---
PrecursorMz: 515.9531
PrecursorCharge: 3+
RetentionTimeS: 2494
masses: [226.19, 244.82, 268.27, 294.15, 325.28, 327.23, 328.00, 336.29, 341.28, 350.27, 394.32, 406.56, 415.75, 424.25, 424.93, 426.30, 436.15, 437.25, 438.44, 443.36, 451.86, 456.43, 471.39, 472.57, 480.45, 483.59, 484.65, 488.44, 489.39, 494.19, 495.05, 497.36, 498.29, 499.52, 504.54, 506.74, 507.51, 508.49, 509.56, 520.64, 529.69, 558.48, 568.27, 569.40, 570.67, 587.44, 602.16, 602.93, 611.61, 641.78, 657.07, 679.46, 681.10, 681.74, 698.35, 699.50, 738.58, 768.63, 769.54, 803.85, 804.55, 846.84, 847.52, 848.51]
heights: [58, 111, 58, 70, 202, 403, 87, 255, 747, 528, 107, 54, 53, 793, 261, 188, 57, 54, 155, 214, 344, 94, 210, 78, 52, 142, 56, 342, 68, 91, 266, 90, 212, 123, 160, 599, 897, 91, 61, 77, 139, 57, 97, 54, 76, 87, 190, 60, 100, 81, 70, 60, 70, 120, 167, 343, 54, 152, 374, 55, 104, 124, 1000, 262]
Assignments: y7 = 847.52; y7²⁺ = 424.25; b6-H2O²⁺ = 341.28; b6²⁺ = 350.27; b6 = 699.50; y4 = 488.44; y7 iso1 = 848.51; y3 = 325.28; y9²⁺ or b9²⁺ = 529.69; y4²⁺ = 244.82; b10²⁺ = 611.61; y5 = 587.44; y11²⁺ = 641.78; y2 = 268.27; b8²⁺ = 480.45
Peptide candidates:
1. EK[Label:13C(6)]PQPIPYVYGSR[Label:13C(6)] [0.99]
Formula: C59[13C]12H108N18O20; Precursor mass error: -1.0 ppm; Matched intensity: 39%; Protein match: Glucose-6-phosphate 1-dehydrogenase X (G6pdx, Q00612); Position in protein: 475-487; Taxon: Mus musculus; Residues whose order the peaks leave open: E1-K2, P3-I6, P7-Y8, S12-R13

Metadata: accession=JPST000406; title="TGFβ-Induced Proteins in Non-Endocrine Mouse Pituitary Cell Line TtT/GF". Material from Mus musculus was analysed. Protease for the digest: trypsin. The experiment used LTQ Orbitrap as its mass spectrometer. MS2 resolution: low (0.5 m/z tolerance).